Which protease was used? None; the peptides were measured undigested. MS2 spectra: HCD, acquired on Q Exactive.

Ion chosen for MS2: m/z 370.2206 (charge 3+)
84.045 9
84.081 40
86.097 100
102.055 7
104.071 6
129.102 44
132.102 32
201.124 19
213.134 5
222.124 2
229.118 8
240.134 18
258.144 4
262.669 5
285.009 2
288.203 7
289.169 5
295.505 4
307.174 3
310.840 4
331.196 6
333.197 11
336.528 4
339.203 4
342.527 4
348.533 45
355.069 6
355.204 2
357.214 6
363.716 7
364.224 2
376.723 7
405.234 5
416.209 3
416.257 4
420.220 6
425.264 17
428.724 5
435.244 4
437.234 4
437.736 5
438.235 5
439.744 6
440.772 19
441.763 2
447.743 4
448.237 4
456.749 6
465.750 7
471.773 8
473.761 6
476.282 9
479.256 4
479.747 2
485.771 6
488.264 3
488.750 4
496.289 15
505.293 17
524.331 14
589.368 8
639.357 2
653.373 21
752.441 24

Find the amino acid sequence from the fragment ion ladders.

The precursor at m/z 370.2206, charge 3+, has a neutral mass of 1107.640 Da.

y-ion ladder, read starting at the C-terminus, from H2O plus a proton (19.018):
y1 132.102: +113.084 = L/I
y2 288.203: +156.101 = R
y3 425.264: +137.061 = H
y4 524.331: +99.067 = V
y5 653.373: +129.042 = E
y6 752.441: +99.068 = V
From the last y ion to the intact peptide (MH+): 356.21 = a gap, not read here

b ladder from the N-terminus, baseline proton = 1.007:
b2 229.118: +228.111 = possibly D + L/I, or E + V, or M + P
b3 357.214: +128.096 = K

These singly charged ions give only part of the sequence: <228.111>KVEVHRL. Mass does not tell L from I, so L stands for either.

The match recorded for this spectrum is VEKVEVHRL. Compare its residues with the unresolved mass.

VE weighs 228.111, for the gap of 228.111.
Its calculated mass is 1107.640 Da, and the precursor gives 1107.640.

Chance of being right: 99%
Peak assignments: imm(E-H2O) at 84.045 | imm(K-NH3) at 84.081 | imm(L/I) at 86.097 | imm(E) at 102.055 | y1+ at 132.102 | a2+ at 201.124 | y3++ at 213.134 | b2+ at 229.118 | int EK-H2O at 240.134 | int EK at 258.144 | y4++ at 262.669 | y2+ at 288.203 | b3-H2O+ at 339.203 | b3+ at 357.214 | y6++ at 376.723 | y3+ at 425.264 | y7++ at 440.772 | y8-H2O++ at 496.289 | y8++ at 505.293 | y4+ at 524.331 | y5+ at 653.373 | y6+ at 752.441